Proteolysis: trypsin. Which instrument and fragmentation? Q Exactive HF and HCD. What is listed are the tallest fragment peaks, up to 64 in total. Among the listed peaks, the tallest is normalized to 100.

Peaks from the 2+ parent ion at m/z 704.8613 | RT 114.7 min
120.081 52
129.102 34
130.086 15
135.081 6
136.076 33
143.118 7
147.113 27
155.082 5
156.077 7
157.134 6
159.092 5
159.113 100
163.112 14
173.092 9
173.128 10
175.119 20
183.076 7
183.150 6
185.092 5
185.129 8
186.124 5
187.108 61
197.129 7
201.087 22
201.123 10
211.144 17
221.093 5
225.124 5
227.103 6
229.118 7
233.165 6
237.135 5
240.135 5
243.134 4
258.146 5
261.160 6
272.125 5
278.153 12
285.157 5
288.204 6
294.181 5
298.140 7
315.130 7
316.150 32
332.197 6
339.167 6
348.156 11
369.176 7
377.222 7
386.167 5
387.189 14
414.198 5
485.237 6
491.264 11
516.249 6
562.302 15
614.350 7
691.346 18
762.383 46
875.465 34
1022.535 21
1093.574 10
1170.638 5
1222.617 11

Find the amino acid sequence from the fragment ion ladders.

A neutral mass of 1407.708 Da follows from the precursor at m/z 704.8613 with charge 2+.

y-ion series, C-terminus onward, starting at 19.018 (water plus a proton):
y1 147.113: +128.095 = K
y2 278.153: +131.040 = M
y3 377.222: +99.069 = V
y4 491.264: +114.042 = N
y5 562.302: +71.038 = A
y6 691.346: +129.044 = E
y7 762.383: +71.037 = A
y8 875.465: +113.082 = L/I
y9 1022.535: +147.070 = F
y10 1093.574: +71.039 = A
y11 1222.617: +129.043 = E
From the end of the y ladder to the whole peptide (MH+): 186.10 = maybe W, or S + V; order not shown

b series, read from the N-terminus, beginning at a proton (1.007):
b2 187.108: +186.101 = maybe S + V; order not shown
b3 316.150: +129.042 = E
b4 387.189: +71.039 = A

These steps get as far as {186.101}EAFLAEANVMK, leaving the gaps open. I and L are not distinguished.

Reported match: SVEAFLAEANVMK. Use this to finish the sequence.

186.101: SV, 186.100 by calculation
Whole peptide: calculated 1407.707 Da, measured 1407.708.

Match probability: 99%
Interpreted peaks: 147.11 y1, 278.15 y2, 377.22 y3, 491.26 y4, 562.30 y5, 691.35 y6, 762.38 y7, 875.47 y8, 1022.54 y9, 1093.57 y10, 1222.62 y11, 187.11 b2, 316.15 b3, 387.19 b4, 129.10 y1-18, 130.09 y1-17, 298.14 b3-18, 369.18 b4-18, 516.25 b5-18, 159.11 a2, 157.13 internal-LA-28, 173.09 internal-EA-28, 183.08 internal-EA-18, 185.13 internal-LA, 201.09 internal-EA, 201.12 internal-VE-28, 229.12 internal-VE, 233.17 internal-FL-28, 261.16 internal-FL, 272.13 internal-AEA, 285.16 internal-ANV, 315.13 internal-EAN, 332.20 internal-AFL, 348.16 internal-EAF, 386.17 internal-AEAN, 414.20 internal-EANV, 120.08 Imm-F